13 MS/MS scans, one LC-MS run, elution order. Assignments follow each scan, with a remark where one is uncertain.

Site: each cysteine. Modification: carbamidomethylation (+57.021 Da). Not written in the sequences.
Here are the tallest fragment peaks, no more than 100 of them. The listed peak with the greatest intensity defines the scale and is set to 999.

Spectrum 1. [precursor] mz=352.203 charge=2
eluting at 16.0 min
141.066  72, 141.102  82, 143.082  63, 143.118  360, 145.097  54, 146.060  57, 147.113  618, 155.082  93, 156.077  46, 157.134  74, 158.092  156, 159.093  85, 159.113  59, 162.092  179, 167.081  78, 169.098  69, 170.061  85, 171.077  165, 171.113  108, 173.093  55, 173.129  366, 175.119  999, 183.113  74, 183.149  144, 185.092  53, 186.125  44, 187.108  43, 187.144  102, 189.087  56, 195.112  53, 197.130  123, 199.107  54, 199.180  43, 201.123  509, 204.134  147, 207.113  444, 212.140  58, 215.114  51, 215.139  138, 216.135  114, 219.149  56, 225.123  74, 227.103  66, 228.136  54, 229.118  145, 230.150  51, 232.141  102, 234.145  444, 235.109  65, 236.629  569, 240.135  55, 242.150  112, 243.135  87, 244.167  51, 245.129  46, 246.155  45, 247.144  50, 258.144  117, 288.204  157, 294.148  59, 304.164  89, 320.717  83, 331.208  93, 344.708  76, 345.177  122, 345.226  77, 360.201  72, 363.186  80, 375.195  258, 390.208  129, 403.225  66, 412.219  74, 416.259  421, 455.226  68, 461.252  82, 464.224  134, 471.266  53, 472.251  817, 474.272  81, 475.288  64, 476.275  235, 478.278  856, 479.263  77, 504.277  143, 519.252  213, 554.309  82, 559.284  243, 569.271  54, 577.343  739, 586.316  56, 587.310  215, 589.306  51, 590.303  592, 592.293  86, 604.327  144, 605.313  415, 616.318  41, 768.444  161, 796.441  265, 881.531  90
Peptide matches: {"VGALESK": 0.90}
Elemental formula: C30H54N8O11 | Neutral mass: 702.391 Da | Order not fixed by the main ion series: G2-A3
Interpreted peaks:
147.113 → y1
234.145 → y2
363.186 → y3
476.275 → y4
604.327 → y6
228.136 → b3
216.135 → y2-H2O
345.177 → y3-H2O
586.316 → y6-H2O
587.310 → y6-NH3

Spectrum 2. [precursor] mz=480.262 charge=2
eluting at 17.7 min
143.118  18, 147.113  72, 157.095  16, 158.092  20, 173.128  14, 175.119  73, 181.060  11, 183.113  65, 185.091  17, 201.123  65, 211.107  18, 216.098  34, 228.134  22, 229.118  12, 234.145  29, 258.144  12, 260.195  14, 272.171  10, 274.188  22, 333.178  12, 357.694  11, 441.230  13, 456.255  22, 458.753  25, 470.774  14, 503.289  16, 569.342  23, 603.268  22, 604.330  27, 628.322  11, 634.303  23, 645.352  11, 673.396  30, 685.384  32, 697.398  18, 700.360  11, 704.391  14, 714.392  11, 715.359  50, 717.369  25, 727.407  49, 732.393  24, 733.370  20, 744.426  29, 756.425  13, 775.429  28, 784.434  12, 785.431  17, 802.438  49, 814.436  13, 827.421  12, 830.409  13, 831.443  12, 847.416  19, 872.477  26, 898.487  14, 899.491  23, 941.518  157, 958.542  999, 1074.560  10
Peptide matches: {"SQVQAIGEK": 0.90}
Elemental formula: C40H70N12O15 | Neutral mass: 958.509 Da | Order not fixed by the main ion series: Q4-I6, G7-E8
Interpreted peaks:
147.113 → y1
333.178 → y3
645.352 → y6
744.426 → y7
872.477 → y8
216.098 → b2
258.144 → y2-H2O
628.322 → y6-NH3
727.407 → y7-NH3

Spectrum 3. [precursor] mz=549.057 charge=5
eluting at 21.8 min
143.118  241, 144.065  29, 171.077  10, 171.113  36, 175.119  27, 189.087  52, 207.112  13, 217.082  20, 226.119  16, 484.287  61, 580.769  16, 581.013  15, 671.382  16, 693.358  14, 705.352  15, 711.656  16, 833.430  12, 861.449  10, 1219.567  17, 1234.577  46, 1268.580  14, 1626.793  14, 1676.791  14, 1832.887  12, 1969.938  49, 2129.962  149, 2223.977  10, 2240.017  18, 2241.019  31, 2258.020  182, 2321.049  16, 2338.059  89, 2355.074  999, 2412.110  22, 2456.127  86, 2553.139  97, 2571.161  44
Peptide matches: {"GIDTPQCHRFTGHCSCRPGVSGVR": 0.90}
Elemental formula: C111H177N41O35S3 | Protein: Laminin subunit beta-2 (LAMB2, P55268) | Neutral mass: 2740.249 Da | Order not fixed by the main ion series: G1-I2, F10-H13, C14-R17, P18-V23
Interpreted peaks:
175.119 → y1
671.382 → y7
1234.577 → y11
1676.791 → y15
1832.887 → y16
1969.938 → y17
2129.962 → y18
2258.020 → y19
2355.074 → y20
2456.127 → y21
2571.161 → y22
171.113 → b2
2240.017 → y19-H2O
2241.019 → y19-NH3
2338.059 → y20-NH3
1219.567 → y21-H2O²⁺
2553.139 → y22-H2O
143.118 → a2
189.087 → int. DT-CO
217.082 → int. DT
226.119 → int. PQ

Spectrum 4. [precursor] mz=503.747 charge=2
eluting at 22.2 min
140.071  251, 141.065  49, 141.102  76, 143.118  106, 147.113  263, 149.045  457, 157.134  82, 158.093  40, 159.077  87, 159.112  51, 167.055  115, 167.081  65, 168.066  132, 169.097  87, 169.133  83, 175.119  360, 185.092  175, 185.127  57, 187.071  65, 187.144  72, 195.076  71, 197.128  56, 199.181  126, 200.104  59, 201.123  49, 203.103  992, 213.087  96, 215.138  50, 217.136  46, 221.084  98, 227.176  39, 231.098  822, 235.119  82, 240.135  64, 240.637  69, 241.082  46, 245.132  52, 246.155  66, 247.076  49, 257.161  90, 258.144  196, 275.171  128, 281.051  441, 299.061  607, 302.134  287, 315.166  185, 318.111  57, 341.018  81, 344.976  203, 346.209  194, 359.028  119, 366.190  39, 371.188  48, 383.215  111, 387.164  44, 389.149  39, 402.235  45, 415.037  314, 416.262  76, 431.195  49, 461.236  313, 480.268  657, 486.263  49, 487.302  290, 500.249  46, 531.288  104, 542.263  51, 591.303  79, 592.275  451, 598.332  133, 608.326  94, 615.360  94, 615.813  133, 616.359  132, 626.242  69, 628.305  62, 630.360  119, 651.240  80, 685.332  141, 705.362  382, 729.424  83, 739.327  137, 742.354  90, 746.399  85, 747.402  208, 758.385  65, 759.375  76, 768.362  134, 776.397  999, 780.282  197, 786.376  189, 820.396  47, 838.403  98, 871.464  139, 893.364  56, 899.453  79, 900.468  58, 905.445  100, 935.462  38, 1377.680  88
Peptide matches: {"TEALMDAQK": 0.99}
Elemental formula: C41H71N11O16S | Protein: Laminin subunit beta-2 (LAMB2, P55268) | Neutral mass: 1005.479 Da | Order not fixed by the main ion series: none
Interpreted peaks:
147.113 → y1
275.171 → y2
346.209 → y3
461.236 → y4
592.275 → y5
705.362 → y6
776.397 → y7
905.445 → y8
231.098 → b2
302.134 → b3
257.161 → y2-H2O
258.144 → y2-NH3
758.385 → y7-H2O
759.375 → y7-NH3
213.087 → b2-H2O
203.103 → a2
318.111 → int. MDA
431.195 → int. ALMD

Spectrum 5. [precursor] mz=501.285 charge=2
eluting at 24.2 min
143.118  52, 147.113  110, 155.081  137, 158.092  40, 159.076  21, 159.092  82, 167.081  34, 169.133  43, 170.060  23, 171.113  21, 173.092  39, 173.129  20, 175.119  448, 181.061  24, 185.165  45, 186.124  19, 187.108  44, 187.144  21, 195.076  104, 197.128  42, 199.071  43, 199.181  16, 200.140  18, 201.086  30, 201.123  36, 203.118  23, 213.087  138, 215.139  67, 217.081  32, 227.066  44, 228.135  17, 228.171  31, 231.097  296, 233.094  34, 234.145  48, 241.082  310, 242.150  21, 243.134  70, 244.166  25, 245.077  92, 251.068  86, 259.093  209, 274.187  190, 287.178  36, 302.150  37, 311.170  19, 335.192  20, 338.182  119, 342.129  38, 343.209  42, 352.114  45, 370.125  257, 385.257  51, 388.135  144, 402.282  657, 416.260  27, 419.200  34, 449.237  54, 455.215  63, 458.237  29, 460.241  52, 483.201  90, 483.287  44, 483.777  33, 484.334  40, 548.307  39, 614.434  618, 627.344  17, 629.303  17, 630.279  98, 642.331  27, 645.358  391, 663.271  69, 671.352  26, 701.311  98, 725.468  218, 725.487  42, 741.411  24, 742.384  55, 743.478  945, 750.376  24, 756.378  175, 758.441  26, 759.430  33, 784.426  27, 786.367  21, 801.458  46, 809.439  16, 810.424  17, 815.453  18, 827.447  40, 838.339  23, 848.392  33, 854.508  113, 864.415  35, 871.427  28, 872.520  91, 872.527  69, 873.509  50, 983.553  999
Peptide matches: {"EEELVKVR": 0.99}
Elemental formula: C43H76N12O15 | Protein: Myosin-9 (MYH9, P35579) | Neutral mass: 1000.555 Da | Order not fixed by the main ion series: L4-V5
Interpreted peaks:
175.119 → y1
274.187 → y2
402.282 → y3
614.434 → y5
743.478 → y6
872.520 → y7
259.093 → b2
388.135 → b3
827.447 → b7
158.092 → y1-NH3
385.257 → y3-NH3
725.468 → y6-H2O
854.508 → y7-H2O
241.082 → b2-H2O
370.125 → b3-H2O
809.439 → b7-H2O
810.424 → b7-NH3
231.097 → a2
215.139 → int. EL-CO
228.171 → int. VK
243.134 → int. EL

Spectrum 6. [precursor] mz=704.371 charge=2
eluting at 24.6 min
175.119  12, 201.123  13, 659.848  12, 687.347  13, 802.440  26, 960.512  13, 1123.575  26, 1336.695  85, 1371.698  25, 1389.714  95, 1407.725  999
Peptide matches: {"QRYSAPATLSSRA": 0.90}
Elemental formula: C59H98N20O20 | Protein: PDZ and LIM domain protein 2 (PDLIM2, Q96JY6) | Neutral mass: 1406.727 Da | Order not fixed by the main ion series: Q1-R2, S4-A5, P6-R12
Interpreted peaks:
802.440 → y8
960.512 → y10
1123.575 → y11
659.848 → b12²⁺
1407.725 → precursor

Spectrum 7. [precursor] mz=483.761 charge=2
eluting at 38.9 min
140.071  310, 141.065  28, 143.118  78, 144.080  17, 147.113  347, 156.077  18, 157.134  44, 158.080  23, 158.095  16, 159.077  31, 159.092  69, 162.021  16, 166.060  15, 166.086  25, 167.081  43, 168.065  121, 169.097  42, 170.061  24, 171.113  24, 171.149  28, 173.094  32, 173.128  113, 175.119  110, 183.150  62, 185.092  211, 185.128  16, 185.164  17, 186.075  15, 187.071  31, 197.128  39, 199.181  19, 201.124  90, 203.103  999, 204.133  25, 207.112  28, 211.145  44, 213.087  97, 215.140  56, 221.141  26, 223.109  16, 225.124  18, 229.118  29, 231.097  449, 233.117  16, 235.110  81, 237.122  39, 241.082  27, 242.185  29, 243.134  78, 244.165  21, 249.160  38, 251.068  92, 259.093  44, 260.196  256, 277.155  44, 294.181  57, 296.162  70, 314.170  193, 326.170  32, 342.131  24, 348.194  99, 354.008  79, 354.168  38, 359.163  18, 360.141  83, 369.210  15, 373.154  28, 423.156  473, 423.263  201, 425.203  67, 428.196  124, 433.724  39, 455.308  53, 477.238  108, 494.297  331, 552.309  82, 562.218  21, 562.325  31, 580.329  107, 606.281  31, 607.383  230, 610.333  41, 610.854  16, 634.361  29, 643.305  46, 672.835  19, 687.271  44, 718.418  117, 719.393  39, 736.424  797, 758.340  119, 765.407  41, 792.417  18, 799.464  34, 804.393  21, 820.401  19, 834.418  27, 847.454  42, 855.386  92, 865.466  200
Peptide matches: {"ETIESLFK": 0.20, "ETIESIFK": 0.20, "TEIESLFK": 0.20, "ETEISLFK": 0.10}
Neutral mass: 965.507 Da
Interpreted peaks (best match):
147.113 → y1
294.181 → y2
494.297 → y4
736.424 → y6
231.097 → b2
820.401 → b7
277.155 → y2-NH3
718.418 → y6-H2O
719.393 → y6-NH3
213.087 → b2-H2O
326.170 → b3-H2O
203.103 → a2
792.417 → a7
348.194 → int. SLF

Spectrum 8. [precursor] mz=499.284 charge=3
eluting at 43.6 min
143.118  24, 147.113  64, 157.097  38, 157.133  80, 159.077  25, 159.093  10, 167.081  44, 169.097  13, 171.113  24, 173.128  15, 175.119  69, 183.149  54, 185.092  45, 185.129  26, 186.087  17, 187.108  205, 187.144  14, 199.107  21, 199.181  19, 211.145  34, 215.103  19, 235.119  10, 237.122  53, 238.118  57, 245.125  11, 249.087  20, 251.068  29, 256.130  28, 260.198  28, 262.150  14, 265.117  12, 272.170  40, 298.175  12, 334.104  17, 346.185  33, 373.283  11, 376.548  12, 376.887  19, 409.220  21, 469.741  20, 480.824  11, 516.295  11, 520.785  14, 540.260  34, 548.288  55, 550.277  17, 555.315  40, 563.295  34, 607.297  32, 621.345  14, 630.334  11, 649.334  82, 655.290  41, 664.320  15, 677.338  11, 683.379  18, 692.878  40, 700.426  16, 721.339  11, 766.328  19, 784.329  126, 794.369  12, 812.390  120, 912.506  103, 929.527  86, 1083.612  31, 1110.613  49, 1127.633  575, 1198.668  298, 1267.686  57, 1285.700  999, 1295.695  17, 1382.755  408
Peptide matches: {"LPSAPTPLRPGFSR": 0.99}
Elemental formula: C68H110N20O18 | Protein: Caskin-2 (CASKIN2, Q8WXE0) | Neutral mass: 1494.830 Da | Order not fixed by the main ion series: P5-T6, P7-R9, P10-G11
Interpreted peaks:
175.119 → y1
262.150 → y2
409.220 → y3
563.295 → y5
929.527 → y8
1127.633 → y10
1198.668 → y11
1285.700 → y12
1382.755 → y13
211.145 → b2
298.175 → b3
245.125 → y2-NH3
912.506 → y8-NH3
1110.613 → y10-NH3
555.315 → y10-H2O²⁺
1267.686 → y12-H2O
183.149 → a2
157.097 → int. PS-CO
159.077 → int. SA
167.081 → int. PS-H2O
169.097 → int. AP
171.113 → int. PT-CO
185.092 → int. PS
199.107 → int. PT
238.118 → int. PSA-H2O
256.130 → int. PSA

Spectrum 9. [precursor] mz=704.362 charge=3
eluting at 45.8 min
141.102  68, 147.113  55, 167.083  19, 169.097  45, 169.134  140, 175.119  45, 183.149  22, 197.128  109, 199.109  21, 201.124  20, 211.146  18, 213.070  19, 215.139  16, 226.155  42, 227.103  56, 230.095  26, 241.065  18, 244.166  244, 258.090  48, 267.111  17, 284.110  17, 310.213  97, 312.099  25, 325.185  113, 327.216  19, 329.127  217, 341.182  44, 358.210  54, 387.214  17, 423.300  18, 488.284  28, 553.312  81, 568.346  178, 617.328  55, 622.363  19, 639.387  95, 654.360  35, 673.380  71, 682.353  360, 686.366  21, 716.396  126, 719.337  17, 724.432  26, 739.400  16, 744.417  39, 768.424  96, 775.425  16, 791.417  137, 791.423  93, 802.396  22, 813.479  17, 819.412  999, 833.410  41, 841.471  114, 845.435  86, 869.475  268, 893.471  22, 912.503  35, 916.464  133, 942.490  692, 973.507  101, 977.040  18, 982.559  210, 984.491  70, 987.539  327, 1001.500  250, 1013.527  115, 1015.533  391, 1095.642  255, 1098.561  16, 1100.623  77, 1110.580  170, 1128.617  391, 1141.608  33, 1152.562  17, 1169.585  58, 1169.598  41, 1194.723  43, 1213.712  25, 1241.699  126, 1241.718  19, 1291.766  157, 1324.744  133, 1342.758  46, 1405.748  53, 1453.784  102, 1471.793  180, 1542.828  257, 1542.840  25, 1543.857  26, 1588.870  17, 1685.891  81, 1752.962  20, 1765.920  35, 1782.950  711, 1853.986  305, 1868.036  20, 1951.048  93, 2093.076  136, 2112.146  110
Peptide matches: {"CPAPPRGPPAPAPEVEELAR": 0.99}
Elemental formula: C92H147N27O28S | Protein: Nestin (NES, P48681) | Neutral mass: 2110.064 Da | Order not fixed by the main ion series: P5-P8, P9-A10, E17-A19
Interpreted peaks:
175.119 → y1
488.284 → y4
617.328 → y5
716.396 → y6
845.435 → y7
942.490 → y8
1013.527 → y9
1110.580 → y10
1685.891 → y16
1782.950 → y17
1853.986 → y18
1951.048 → y19
258.090 → b2
329.127 → b3
833.410 → b8
1001.500 → b10
1098.561 → b11
1169.585 → b12
1765.920 → y17-NH3
719.337 → b7-NH3
1152.562 → b12-NH3
230.095 → a2
973.507 → a10

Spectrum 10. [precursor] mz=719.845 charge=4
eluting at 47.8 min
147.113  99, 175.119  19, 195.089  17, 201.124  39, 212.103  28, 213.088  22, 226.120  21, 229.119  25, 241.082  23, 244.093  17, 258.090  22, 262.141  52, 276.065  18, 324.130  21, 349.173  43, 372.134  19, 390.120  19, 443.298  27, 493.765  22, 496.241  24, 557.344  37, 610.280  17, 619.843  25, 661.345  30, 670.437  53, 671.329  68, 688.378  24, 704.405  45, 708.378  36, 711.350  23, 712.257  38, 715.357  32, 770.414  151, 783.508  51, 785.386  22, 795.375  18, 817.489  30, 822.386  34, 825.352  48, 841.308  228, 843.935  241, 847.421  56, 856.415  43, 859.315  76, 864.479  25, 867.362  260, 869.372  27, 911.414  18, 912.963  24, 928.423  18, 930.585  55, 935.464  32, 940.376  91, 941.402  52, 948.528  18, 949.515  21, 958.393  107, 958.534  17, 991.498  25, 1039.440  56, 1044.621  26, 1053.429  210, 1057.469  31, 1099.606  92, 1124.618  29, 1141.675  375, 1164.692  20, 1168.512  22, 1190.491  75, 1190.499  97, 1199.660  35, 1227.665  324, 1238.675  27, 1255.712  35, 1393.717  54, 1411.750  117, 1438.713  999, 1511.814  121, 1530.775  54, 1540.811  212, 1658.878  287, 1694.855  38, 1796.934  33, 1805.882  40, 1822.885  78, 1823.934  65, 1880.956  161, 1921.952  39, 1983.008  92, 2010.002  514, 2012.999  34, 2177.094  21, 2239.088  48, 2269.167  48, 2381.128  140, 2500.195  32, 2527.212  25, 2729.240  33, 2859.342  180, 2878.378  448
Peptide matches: {"RYRYAYLLQPSQFHGEPCNFSDK": 0.99}
Elemental formula: C130H186N36O37S | Protein: Complement component C8 beta chain (C8B, P07358) | Neutral mass: 2875.351 Da | Order not fixed by the main ion series: R1-L7, P10-S11, P17-C18
Interpreted peaks:
147.113 → y1
262.141 → y2
349.173 → y3
496.241 → y4
610.280 → y5
867.362 → y7
1053.429 → y9
1190.491 → y10
825.352 → y14²⁺
493.765 → b7²⁺
1099.606 → b8
1227.665 → b9
1411.750 → b11
770.414 → b12²⁺
843.935 → b13²⁺
1823.934 → b14
1880.956 → b15
2010.002 → b16
2381.128 → b19
856.415 → b6-NH3
324.130 → int. HGE
372.134 → int. PCN

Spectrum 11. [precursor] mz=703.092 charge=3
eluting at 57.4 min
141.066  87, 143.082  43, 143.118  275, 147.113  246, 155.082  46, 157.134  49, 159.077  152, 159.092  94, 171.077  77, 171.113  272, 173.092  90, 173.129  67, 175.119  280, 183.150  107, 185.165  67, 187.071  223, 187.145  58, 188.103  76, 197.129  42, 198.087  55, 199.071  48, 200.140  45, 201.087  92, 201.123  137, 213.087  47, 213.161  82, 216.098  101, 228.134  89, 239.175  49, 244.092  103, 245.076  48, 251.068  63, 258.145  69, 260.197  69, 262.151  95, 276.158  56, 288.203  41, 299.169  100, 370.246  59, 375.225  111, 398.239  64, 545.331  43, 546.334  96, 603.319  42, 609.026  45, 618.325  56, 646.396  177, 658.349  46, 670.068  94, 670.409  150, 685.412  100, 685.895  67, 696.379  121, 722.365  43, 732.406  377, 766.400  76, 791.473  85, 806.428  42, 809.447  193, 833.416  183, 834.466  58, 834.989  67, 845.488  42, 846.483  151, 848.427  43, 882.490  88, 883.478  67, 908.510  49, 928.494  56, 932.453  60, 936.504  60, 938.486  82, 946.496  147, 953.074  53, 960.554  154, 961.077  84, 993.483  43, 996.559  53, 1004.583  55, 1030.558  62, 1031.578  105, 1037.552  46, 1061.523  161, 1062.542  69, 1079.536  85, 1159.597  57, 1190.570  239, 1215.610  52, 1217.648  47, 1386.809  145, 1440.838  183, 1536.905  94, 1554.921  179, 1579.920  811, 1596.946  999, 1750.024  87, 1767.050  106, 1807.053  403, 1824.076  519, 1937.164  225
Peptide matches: {"VALGGLPLPLARPRPGAAPGAR": 0.90}
Elemental formula: C95H163N31O23 | Protein: Protein crumbs homolog 2 (CRB2, Q5IJ48) | Neutral mass: 2106.254 Da | Order not fixed by the main ion series: P7-L8, P9-R14, P15-A21
Interpreted peaks:
175.119 → y1
696.379 → y8
1386.809 → y14
1596.946 → y16
1767.050 → y18
1824.076 → y19
1937.164 → y20
670.068 → y21³⁺
171.113 → b2
398.239 → b5
1579.920 → y16-NH3
1750.024 → y18-NH3
1807.053 → y19-NH3
143.118 → a2
370.246 → a5
228.134 → int. LGG
670.409 → y21³⁺ iso1
Probable co-eluting peptide: NTEDLTEEWLR, 2+, precursor 703.33. Ions: b2 216.098, y2 288.203, y6 833.416, y7 946.496, y8 1061.523, y9 1190.570

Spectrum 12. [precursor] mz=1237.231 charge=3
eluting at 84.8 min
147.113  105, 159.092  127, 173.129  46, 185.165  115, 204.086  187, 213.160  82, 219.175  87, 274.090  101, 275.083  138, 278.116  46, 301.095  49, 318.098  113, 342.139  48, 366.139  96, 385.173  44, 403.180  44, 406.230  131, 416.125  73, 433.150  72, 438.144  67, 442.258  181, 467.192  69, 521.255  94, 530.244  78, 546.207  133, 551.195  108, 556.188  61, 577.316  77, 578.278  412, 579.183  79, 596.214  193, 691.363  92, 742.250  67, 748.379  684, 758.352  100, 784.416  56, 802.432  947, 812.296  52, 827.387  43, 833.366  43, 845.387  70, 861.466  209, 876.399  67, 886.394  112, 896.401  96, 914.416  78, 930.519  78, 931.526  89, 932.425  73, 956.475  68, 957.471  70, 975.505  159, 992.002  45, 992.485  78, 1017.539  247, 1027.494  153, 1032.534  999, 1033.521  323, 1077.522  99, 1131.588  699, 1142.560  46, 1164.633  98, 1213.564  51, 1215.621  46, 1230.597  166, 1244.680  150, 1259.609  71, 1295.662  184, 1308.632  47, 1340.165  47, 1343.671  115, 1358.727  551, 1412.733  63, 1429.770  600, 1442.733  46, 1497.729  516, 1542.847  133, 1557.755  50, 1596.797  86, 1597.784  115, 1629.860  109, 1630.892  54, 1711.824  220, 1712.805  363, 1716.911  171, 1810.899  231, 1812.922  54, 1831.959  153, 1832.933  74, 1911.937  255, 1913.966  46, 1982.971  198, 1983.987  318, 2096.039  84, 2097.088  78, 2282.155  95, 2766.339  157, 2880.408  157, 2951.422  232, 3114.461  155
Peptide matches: {"GTCNYYANSYSFWLATVDVSDMFSKPQSETLK": 0.99}
Elemental formula: C166H241N39O54S2 | Protein: Collagen alpha-5(IV) chain (COL4A5, P29400) | Neutral mass: 3708.671 Da | Order not fixed by the main ion series: G1-N4, Y10-F12, S20-D21, P26-Q27, S28-L31
Interpreted peaks:
147.113 → y1
577.316 → y5
802.432 → y7
930.519 → y8
1017.539 → y9
1164.633 → y10
1295.662 → y11
1497.729 → y13
1596.797 → y14
1711.824 → y15
1810.899 → y16
1911.937 → y17
956.475 → y17²⁺
1982.971 → y18
992.002 → y18²⁺
2096.039 → y19
2282.155 → y20
1340.165 → y23²⁺
2766.339 → y24
2880.408 → y25
2951.422 → y26
3114.461 → y27
1557.755 → y27²⁺
433.150 → b4
596.214 → b5
784.416 → y7-H2O
301.095 → b3-H2O
416.125 → b4-NH3
579.183 → b5-NH3
742.250 → b6-NH3
812.296 → b7-H2O
438.144 → int. CNY
159.092 → imm(W)
931.526 → y8 iso1
1983.987 → y18 iso1

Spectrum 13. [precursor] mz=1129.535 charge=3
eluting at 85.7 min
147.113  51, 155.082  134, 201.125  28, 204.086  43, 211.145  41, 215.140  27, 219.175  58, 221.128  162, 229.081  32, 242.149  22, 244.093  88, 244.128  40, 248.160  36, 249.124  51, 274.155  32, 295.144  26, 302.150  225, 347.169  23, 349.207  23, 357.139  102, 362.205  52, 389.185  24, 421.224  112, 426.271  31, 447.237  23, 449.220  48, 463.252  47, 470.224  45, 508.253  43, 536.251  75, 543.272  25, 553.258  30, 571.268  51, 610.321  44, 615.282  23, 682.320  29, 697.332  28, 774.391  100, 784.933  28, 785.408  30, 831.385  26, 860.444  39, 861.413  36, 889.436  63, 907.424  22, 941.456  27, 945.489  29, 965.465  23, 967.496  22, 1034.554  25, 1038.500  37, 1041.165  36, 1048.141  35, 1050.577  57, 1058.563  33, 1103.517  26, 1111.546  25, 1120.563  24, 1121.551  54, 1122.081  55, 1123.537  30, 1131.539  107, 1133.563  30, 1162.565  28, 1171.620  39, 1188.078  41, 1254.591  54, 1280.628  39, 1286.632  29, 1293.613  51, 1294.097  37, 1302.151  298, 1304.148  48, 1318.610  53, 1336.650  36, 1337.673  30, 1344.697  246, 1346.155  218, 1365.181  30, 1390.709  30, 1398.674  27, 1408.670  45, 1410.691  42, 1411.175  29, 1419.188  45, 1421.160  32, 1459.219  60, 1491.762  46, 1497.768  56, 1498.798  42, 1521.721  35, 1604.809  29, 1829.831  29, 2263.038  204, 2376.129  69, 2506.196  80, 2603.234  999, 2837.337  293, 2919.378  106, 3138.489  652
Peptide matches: {"TFPGFFSPMLGEFVSETESRGSESGIFTNTK": 0.90}
Elemental formula: C152H224N36O50S | Protein: Fibrinogen alpha chain (FGA, P02671) | Neutral mass: 3385.583 Da | Order not fixed by the main ion series: T1-F2, P3-F5, G11-E12, F13-I26
Interpreted peaks:
147.113 → y1
248.160 → y2
362.205 → y3
463.252 → y4
610.321 → y5
1038.500 → y19²⁺
1131.539 → y21²⁺
1188.078 → y22²⁺
2506.196 → y23
2603.234 → y24
2837.337 → y26
1419.188 → y26²⁺
3138.489 → y29
249.124 → b2
697.332 → b6
1293.613 → b12-H2O
221.128 → a2
1123.537 → precursor-H2O³⁺
302.150 → int. FPG
449.220 → int. FPGF
536.251 → int. PGFFS

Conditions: The sample under study is from Homo sapiens. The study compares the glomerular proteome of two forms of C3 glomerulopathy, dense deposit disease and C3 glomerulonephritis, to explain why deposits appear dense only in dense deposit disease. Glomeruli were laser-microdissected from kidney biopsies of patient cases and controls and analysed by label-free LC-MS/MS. FFPE kidney sections; glomeruli laser-microdissected, heat-extracted in Tris/zwittergent, reduced (TCEP), alkylated, trypsin/LysC digested; nanoLC C18 80-min gradient, DDA on Orbitrap Exploris 480 or Q Exactive HF. Sample details: material: laser-microdissected glomeruli (FFPE kidney biopsy); clinical group: C3 glomerulonephritis. Digestion enzyme: trypsin.